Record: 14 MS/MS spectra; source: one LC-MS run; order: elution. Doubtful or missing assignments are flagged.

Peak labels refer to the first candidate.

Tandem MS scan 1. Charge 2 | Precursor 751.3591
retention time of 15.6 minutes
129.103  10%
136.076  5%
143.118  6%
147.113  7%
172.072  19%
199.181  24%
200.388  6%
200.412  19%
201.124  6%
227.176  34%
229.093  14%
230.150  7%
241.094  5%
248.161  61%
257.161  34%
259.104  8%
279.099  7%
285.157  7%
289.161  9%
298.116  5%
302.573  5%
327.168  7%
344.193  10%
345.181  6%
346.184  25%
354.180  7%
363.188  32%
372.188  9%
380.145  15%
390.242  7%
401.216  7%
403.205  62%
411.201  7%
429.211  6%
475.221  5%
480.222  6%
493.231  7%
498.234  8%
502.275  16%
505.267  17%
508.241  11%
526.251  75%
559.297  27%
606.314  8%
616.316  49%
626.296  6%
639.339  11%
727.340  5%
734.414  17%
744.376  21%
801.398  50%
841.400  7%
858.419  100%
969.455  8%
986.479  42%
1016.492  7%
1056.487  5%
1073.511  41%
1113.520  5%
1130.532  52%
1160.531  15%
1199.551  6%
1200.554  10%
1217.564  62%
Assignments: no assignments
Best hit: none found
Observed mass: 1500.704 Da

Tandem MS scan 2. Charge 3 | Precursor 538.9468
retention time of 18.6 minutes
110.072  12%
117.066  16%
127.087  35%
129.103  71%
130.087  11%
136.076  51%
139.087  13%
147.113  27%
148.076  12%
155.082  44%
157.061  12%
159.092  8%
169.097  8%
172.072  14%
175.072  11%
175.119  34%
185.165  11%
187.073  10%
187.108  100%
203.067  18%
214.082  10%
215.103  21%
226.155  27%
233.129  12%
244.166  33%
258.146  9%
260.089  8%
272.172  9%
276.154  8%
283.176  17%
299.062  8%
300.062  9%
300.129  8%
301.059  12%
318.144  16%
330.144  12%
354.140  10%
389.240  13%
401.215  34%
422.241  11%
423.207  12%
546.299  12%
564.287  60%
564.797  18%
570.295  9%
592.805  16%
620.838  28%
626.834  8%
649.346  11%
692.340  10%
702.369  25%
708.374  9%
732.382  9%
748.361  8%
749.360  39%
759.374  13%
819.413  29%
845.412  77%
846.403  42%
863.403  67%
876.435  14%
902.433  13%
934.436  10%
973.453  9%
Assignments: {"a2": 127.087, "immonium Y": 136.076, "b2": 155.082, "y1": 175.119, "b3": 318.144, "y7²⁺": 423.207, "y4": 546.299, "y10²⁺": 592.805, "y11²⁺": 649.346, "y6": 748.361, "y7": 845.412}
Best hit: GPYLGPK[Carbamidomethyl]PSDENKR
Posterior probability: 0.70
Lower-ranked matches: none close
Observed mass: 1613.819 Da

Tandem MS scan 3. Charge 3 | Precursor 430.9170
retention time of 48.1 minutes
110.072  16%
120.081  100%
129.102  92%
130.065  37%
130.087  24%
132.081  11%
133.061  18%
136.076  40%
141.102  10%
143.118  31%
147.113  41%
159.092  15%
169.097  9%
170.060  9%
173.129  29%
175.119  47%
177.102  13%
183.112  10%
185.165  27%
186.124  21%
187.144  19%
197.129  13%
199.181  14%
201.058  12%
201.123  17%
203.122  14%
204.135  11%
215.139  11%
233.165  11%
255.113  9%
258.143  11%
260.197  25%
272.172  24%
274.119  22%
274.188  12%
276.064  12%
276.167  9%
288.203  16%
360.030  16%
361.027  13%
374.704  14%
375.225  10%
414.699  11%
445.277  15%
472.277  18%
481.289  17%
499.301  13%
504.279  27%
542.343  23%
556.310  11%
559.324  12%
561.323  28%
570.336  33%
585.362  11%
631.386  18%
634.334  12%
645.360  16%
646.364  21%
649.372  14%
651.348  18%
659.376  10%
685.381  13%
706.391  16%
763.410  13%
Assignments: {"immonium F": 120.081, "y1-H2O": 129.102, "y1-NH3": 130.087, "y1": 147.113, "y2": 260.197, "y4": 445.277, "b5-H2O": 481.289, "b5": 499.301, "a6": 542.343, "y5-NH3": 556.310, "b6": 570.336}
Best hit: RAIASAFQANLK via the M+1 peak
Posterior probability: 0.90
Lower-ranked matches: none close
PTMs: none
Theoretical neutral mass: 1288.7252 Da
Share of listed intensity explained: 31%
Observed mass: 1289.729 Da (M+1 peak)

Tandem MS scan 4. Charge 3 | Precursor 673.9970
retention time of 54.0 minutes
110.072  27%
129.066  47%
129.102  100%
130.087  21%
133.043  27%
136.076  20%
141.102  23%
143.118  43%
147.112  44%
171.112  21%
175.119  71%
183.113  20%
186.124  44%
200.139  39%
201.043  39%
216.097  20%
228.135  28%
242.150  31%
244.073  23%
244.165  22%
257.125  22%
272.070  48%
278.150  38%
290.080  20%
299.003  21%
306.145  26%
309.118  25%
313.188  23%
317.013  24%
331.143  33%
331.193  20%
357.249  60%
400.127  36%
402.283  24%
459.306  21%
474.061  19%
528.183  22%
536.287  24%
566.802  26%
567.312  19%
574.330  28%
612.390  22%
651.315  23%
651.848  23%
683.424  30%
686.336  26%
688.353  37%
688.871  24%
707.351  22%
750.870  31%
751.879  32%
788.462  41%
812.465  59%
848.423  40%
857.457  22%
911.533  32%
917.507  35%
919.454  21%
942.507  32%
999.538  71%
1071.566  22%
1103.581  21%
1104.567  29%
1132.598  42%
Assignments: {"immonium C(cam)": 133.043, "y1": 175.119, "b2-H2O": 272.070, "b2": 290.080, "b3-H2O": 400.127, "y3": 402.283, "b4-H2O": 528.183, "y9²⁺": 566.802, "y4": 574.330, "y6": 788.462, "y7": 917.507, "y9": 1132.598}
Best hit: EC[Carbamidomethyl]QQVSGVSQETID[Carbamidomethyl]KVR
Posterior probability: 0.60
Lower-ranked matches: EC[Carbamidomethyl]QQVSGVSQETIDK[Carbamidomethyl]VR - 0.15
Localization is not certain.
Observed mass: 2018.969 Da

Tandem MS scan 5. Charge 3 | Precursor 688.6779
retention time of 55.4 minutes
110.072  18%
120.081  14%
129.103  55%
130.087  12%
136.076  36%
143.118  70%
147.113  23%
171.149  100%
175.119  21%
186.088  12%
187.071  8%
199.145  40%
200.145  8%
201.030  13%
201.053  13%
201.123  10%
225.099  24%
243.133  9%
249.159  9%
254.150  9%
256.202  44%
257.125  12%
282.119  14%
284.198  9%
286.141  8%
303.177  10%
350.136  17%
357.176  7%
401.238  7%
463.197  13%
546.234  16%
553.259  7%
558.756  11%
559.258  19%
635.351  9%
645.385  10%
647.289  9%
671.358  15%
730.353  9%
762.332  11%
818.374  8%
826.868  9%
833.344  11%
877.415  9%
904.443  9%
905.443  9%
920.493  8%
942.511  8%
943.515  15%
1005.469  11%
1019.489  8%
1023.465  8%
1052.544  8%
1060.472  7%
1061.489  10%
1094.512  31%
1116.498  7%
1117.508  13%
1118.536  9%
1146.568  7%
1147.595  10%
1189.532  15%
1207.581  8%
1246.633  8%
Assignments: {"immonium H": 110.072, "immonium F": 120.081, "y1-H2O": 129.103, "y1-NH3": 130.087, "immonium Y": 136.076, "y1": 147.113, "b2": 282.119, "b6": 730.353, "y8": 920.493, "y10-H2O": 1146.568}
Best hit: SH[Carbamidomethyl]TVTFVADENGYRPSVK
Posterior probability: 0.30
Lower-ranked matches: none close
Observed mass: 2063.012 Da

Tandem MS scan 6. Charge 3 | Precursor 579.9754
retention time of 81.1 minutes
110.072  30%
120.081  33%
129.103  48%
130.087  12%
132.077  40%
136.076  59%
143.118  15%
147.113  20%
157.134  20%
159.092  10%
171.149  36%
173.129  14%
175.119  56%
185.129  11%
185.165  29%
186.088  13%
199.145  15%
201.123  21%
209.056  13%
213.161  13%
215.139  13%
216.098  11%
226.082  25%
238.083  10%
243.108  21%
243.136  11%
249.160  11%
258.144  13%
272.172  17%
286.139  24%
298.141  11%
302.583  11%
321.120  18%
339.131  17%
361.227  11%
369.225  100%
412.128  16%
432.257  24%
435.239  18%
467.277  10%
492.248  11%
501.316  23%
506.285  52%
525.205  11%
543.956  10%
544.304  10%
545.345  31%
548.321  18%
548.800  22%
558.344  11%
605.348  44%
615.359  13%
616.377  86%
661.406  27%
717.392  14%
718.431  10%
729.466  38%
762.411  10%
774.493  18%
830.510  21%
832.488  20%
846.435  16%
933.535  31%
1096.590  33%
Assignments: {"immonium H": 110.072, "immonium Y": 136.076, "y1": 175.119, "b2-NH3": 226.082, "b2": 243.108, "y2": 272.172, "int. DGL": 286.139, "y3": 369.225, "int. IYTN": 492.248, "y4": 506.285, "y9²⁺": 548.800, "y5": 605.348, "y6": 718.431, "y7": 832.488, "y8": 933.535, "y9": 1096.590}
Best hit: NQDGLIYTNLVHPPR via the M+1 peak
Posterior probability: 0.99
Lower-ranked matches: none close
PTMs: none
Theoretical neutral mass: 1735.9006 Da
Share of listed intensity explained: 37%
Observed mass: 1736.904 Da (M+1 peak)

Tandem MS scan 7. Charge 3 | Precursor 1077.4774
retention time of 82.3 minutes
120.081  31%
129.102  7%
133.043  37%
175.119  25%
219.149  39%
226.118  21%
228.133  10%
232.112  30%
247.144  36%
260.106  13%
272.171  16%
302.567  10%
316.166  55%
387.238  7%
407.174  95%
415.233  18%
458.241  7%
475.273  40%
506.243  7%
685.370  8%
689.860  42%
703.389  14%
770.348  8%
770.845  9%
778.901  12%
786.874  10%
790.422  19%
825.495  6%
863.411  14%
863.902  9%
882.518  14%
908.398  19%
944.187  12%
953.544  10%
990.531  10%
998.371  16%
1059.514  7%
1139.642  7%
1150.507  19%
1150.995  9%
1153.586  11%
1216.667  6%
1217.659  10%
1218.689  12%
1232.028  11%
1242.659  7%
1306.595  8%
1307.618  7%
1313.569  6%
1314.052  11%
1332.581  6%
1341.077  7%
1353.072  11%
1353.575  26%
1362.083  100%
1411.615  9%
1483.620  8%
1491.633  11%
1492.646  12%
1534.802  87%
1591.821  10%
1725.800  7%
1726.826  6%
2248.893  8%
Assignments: {"immonium F": 120.081, "immonium C(cam)": 133.043, "y1": 175.119, "a2": 219.149, "int. VC[Carbamidomethyl]-CO": 232.112, "b2": 247.144, "int. VC[Carbamidomethyl]": 260.106, "b3": 407.174, "y8²⁺": 458.241, "y4": 475.273, "b4": 506.243, "y6-H2O": 685.370, "y6": 703.389, "y15²⁺": 863.411, "y20²⁺": 1150.507, "y21²⁺": 1232.028, "y22²⁺": 1313.569, "y23-H2O²⁺": 1353.072, "y23-NH3²⁺": 1353.575, "y23²⁺": 1362.083, "y24²⁺": 1411.615, "y25²⁺": 1491.633, "y15": 1725.800}
Best hit: FVC[Carbamidomethyl]VPYYNC[Carbamidomethyl]NADTHTVEENPDLDGSRR via the M+2 peak
Posterior probability: 0.90
Lower-ranked matches: none close
PTMs: carbamidomethylation on C3 and carbamidomethylation on C9
Theoretical neutral mass: 3227.4037 Da
Share of listed intensity explained: 51%
Observed mass: 3229.410 Da (M+2 peak)

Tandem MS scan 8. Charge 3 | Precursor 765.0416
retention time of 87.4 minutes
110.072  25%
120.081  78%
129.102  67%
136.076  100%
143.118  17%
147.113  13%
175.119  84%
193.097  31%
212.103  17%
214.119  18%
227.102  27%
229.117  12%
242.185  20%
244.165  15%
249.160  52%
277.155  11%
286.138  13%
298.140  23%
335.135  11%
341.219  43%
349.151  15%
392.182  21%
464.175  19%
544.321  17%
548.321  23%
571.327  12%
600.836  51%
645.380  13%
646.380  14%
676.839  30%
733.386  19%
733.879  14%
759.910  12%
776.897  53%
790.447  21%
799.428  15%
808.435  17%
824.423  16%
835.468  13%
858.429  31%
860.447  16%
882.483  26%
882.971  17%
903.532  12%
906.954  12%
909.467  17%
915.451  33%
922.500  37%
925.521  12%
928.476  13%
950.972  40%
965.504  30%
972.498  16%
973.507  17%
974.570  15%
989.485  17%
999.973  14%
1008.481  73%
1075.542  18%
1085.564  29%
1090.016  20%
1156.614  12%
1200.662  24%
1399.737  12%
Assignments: {"immonium Y": 136.076, "y1": 175.119, "a2": 249.160, "b2": 277.155, "int. ANY": 349.151, "b3": 392.182, "int. YDAN": 464.175, "y5": 571.327, "y11²⁺": 676.839, "y12²⁺": 733.386, "y13²⁺": 776.897, "y14²⁺": 858.429, "y15²⁺": 915.451, "y16²⁺": 950.972, "y17-NH3²⁺": 999.973, "y17²⁺": 1008.481, "y18²⁺": 1090.016}
Best hit: IYDANYSIGQNYYRPALDR via the M+1 peak
Posterior probability: 0.99
Lower-ranked matches: none close
PTMs: none
Theoretical neutral mass: 2291.0971 Da
Share of listed intensity explained: 38%
Observed mass: 2292.103 Da (M+1 peak)

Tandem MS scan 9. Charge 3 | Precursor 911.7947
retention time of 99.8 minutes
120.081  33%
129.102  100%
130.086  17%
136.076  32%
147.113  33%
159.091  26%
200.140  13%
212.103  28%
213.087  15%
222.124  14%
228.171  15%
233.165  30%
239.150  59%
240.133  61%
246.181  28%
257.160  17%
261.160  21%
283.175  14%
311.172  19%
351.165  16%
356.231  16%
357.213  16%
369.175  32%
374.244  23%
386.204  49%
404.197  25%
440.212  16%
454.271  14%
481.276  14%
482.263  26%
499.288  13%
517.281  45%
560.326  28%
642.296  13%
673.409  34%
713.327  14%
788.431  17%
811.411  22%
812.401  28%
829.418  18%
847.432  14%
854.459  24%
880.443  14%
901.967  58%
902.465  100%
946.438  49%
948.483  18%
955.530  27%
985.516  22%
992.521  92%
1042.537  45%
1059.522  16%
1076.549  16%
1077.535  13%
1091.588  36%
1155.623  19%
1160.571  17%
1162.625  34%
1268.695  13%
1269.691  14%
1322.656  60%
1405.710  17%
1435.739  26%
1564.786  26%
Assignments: {"immonium F": 120.081, "y1-H2O": 129.102, "y1-NH3": 130.086, "immonium Y": 136.076, "y1": 147.113, "a2": 233.165, "b2": 261.160, "y3": 404.197, "y16²⁺": 854.459, "y9": 985.516, "y10": 1042.537, "y11": 1155.623, "y12": 1268.695, "y12 isotope": 1269.691}
Best hit: IFTEGAGEGYPDVQIIGPGGIKEPC[Carbamidomethyl]K via the M+1 peak
Posterior probability: 0.90
Lower-ranked matches: none close
PTMs: carbamidomethylation on C25
Theoretical neutral mass: 2731.3527 Da
Share of listed intensity explained: 23%
Observed mass: 2732.362 Da (M+1 peak)

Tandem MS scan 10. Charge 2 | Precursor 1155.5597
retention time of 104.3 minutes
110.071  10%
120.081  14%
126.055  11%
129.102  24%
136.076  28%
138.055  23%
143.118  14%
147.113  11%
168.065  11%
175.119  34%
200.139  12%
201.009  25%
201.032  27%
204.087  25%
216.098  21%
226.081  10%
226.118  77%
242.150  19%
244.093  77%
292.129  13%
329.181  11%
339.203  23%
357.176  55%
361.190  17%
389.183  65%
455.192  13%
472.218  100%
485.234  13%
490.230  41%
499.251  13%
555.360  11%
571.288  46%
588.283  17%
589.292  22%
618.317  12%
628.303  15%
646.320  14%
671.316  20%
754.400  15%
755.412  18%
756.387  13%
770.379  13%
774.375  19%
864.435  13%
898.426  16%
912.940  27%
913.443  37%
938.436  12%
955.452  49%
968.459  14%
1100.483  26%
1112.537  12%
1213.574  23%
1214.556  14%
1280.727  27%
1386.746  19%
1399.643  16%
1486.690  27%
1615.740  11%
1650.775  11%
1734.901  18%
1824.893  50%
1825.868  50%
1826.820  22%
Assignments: {"immonium Y": 136.076, "y1": 175.119, "a2": 216.098, "b2-H2O": 226.081, "b2": 244.093, "a3": 329.181, "int. LQP": 339.203, "b3": 357.176, "b4": 485.234, "y7": 898.426, "y15²⁺": 912.940, "y15²⁺ isotope": 913.443, "y16-NH3²⁺": 968.459, "y9": 1100.483, "y10": 1213.574, "y11": 1399.643, "y12": 1486.690}
Best hit: NELQPLQSWLSDESTKYDR via the M+1 peak
Posterior probability: 0.98
Lower-ranked matches: none close
PTMs: none
Theoretical neutral mass: 2308.0972 Da
Share of listed intensity explained: 29%
Observed mass: 2309.105 Da (M+1 peak)

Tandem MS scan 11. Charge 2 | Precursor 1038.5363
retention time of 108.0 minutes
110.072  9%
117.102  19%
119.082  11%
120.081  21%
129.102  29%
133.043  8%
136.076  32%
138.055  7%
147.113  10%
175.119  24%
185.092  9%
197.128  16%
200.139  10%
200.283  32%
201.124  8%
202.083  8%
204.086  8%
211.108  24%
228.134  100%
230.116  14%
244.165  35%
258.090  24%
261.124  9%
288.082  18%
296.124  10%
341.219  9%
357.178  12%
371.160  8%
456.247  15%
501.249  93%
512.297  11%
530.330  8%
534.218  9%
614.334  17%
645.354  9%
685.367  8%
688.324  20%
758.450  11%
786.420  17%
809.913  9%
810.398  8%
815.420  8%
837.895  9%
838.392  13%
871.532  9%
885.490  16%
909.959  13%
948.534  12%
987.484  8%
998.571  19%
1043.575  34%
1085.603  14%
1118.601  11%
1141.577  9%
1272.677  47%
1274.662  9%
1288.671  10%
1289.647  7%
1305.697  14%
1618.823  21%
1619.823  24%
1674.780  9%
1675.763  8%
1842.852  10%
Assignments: {"y1-H2O": 129.102, "immonium C(cam)": 133.043, "immonium Y": 136.076, "y1": 147.113, "int. PS": 185.092, "a2": 200.139, "int. SI": 201.124, "b2-NH3": 211.108, "b2": 228.134, "y2": 244.165, "int. PC[Carbamidomethyl]": 258.090, "b3": 341.219, "int. QLD": 357.178, "int. PSEG": 371.160, "b4": 456.247, "y4": 501.249, "int. PSEGY": 534.218, "y5": 614.334, "y6": 685.367, "y7": 786.420, "y15²⁺": 809.913, "y8": 885.490, "y9": 998.571, "y10": 1085.603, "y12-NH3": 1288.671, "y12": 1305.697, "y15": 1618.823, "y15 isotope": 1619.823}
Best hit: VQLDPSEGYSIVTAIPC[Carbamidomethyl]PK via the M+2 peak
Posterior probability: 0.99
Lower-ranked matches: none close
PTMs: carbamidomethylation on C17
Theoretical neutral mass: 2073.0452 Da
Share of listed intensity explained: 55%
Observed mass: 2075.058 Da (M+2 peak)

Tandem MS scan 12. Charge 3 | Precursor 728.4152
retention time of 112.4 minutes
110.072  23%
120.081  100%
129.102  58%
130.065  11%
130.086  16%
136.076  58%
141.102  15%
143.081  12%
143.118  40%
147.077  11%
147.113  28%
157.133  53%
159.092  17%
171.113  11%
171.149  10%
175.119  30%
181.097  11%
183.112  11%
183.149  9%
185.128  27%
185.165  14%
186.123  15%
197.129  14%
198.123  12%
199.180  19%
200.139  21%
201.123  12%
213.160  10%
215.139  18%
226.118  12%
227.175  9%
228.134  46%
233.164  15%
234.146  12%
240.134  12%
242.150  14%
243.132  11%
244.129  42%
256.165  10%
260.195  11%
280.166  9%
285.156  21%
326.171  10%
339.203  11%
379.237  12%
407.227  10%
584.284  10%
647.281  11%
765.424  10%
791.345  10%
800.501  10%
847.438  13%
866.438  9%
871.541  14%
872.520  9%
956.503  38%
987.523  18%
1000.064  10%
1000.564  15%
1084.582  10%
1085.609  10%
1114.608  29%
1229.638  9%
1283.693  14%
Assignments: {"immonium F": 120.081, "a2": 157.133, "y1": 175.119, "b2": 185.128, "int. IAG": 242.150, "b3": 256.165, "int. GLN": 285.156, "y13²⁺": 765.424, "y8": 956.503, "y11": 1283.693}
Best hit: AIAGLNLFVAQKPDEVDILR via the M+1 peak
Posterior probability: 0.80
Lower-ranked matches: none close
Observed mass: 2182.224 Da (M+1 peak)

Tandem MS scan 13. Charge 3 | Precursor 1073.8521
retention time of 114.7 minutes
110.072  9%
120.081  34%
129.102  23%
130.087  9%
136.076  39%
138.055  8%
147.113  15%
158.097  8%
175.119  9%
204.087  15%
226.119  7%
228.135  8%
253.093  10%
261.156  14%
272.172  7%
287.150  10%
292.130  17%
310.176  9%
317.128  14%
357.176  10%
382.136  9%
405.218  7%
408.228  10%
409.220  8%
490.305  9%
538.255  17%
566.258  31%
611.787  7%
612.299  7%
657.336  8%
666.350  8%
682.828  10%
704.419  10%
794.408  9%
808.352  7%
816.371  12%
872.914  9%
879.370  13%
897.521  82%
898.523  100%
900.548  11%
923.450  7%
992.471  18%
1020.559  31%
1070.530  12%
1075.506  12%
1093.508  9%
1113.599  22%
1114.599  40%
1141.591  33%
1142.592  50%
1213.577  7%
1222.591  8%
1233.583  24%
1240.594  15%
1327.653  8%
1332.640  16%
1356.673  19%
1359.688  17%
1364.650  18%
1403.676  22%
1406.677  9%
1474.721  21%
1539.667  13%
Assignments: {"immonium H": 110.072, "immonium F": 120.081, "y1-H2O": 129.102, "y1-NH3": 130.087, "immonium Y": 136.076, "y1": 147.113, "b4²⁺": 226.119, "int. EHD": 382.136, "y4": 538.255, "b5": 566.258, "b11-H2O²⁺": 611.787, "y5": 666.350, "y6": 794.408, "b14²⁺": 816.371, "b15²⁺": 872.914, "b8": 879.370, "y7": 923.450, "b9": 992.471, "y8": 1070.530, "b10-H2O": 1075.506, "b10": 1093.508, "b11-H2O": 1222.591, "y9": 1233.583, "b11": 1240.594, "y10": 1332.640, "y11": 1403.676, "y12": 1474.721}
Best hit: AIEHDPTDITFYNNLAAVYFEQKEFDK via the M+1 peak
Posterior probability: 0.99
Lower-ranked matches: none close
PTMs: none
Theoretical neutral mass: 3217.5244 Da
Share of listed intensity explained: 38%
Observed mass: 3218.534 Da (M+1 peak)

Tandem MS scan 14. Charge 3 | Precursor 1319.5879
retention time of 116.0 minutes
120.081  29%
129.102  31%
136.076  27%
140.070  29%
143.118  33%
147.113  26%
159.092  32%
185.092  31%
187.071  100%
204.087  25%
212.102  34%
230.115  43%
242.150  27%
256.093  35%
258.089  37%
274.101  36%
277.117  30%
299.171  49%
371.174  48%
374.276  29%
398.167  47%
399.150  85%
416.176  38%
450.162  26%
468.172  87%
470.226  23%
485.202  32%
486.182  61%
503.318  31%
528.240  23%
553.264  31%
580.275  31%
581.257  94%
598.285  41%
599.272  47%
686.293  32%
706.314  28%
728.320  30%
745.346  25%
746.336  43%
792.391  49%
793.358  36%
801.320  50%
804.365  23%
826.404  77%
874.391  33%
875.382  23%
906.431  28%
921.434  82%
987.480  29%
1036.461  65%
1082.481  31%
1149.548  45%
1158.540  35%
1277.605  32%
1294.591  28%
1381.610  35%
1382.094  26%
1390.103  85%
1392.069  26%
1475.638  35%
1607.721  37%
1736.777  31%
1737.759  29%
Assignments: {"immonium F": 120.081, "y1-H2O": 129.102, "y1": 147.113, "immonium W": 159.092, "int. GE": 187.071, "b2-H2O": 212.102, "b2": 230.115, "int. QL": 242.150, "int. GES-H2O": 256.093, "int. PC[Carbamidomethyl]": 258.089, "int. GES": 274.101, "int. FE": 277.117, "int. PC[Carbamidomethyl]L": 371.174, "y3": 374.276, "b4-H2O": 398.167, "b4-NH3": 399.150, "b4": 416.176, "b5-H2O": 485.202, "b5-NH3": 486.182, "y4": 503.318, "b6-H2O": 598.285, "b6-NH3": 599.272, "int. PC[Carbamidomethyl]LWE": 686.293, "b7-H2O": 745.346, "b7-NH3": 746.336, "y6": 792.391, "int. PC[Carbamidomethyl]LWED": 801.320, "y13²⁺": 804.365, "b8-H2O": 874.391, "b8-NH3": 875.382, "y7": 921.434, "b9-H2O": 987.480, "y8": 1036.461, "y9": 1149.548, "b11-H2O": 1158.540, "y10": 1277.605, "y22²⁺": 1390.103, "y24²⁺": 1475.638, "y13": 1607.721, "y14": 1736.777}
Best hit: QTGESIFELGNPC[Carbamidomethyl]LWEDLEESNEQLDEC[Carbamidomethyl]EEKVK via the M+2 peak
Posterior probability: 0.90
Lower-ranked matches: none close
PTMs: carbamidomethylation on C13 and carbamidomethylation on C28
Theoretical neutral mass: 3953.7459 Da
Share of listed intensity explained: 65%
Observed mass: 3955.742 Da (M+2 peak)

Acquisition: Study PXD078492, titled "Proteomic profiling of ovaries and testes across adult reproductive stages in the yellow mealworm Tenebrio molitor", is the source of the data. Material from Tenebrio molitor was analysed. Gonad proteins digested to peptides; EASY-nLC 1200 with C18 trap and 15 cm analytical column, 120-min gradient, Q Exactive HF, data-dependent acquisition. The sample was digested using trypsin. Peptides were fragmented with HCD and the spectra were recorded on Q Exactive HF.